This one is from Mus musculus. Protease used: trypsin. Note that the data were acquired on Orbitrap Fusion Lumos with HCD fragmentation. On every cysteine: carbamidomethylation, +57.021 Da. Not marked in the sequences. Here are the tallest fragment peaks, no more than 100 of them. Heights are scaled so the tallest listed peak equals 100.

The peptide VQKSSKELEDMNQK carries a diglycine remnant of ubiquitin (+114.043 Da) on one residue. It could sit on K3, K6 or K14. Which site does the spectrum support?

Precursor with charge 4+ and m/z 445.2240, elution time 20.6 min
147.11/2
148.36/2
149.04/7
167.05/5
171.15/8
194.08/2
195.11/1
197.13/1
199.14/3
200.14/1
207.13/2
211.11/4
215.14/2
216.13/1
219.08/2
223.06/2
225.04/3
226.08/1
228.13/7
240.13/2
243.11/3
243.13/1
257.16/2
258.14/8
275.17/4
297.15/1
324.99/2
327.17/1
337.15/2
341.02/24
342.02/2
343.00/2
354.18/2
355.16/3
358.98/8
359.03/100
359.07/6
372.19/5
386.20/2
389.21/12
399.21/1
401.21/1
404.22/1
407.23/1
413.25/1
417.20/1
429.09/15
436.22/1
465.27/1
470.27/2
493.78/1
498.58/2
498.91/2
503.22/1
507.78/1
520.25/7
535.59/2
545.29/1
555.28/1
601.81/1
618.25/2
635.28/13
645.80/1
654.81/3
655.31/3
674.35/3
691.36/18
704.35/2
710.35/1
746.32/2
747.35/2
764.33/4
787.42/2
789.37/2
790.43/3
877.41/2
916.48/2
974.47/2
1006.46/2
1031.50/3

Modified at K3: VQK(gg)SSKELEDMNQK. There is a fit between b3 at 470.27 and y11++ at 654.81 and K3, and none between b3 at 470.27 and y11++ at 654.81 and K6. Fits K3, not K14: b6+++ at 258.14, y4 at 520.25 and y5 at 635.28.

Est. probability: 95%
What each peak is: y1 = 147.11 | y3++ = 195.11 | a2 = 200.14 | b2-NH3 = 211.11 | b2 = 228.13 | y2-H2O = 257.16 | b6+++ = 258.14 | y2 = 275.17 | y3-NH3 = 372.19 | y3 = 389.21 | b3 = 470.27 | y4-NH3 = 503.22 | b8++ = 507.78 | y4 = 520.25 | y5-NH3 = 618.25 | y5 = 635.28 | y11-H2O++ = 645.80 | y11++ = 654.81 | y11++ 13C = 655.31 | y6-H2O = 746.32 | y6 = 764.33 | y7 = 877.41 | y8 = 1006.46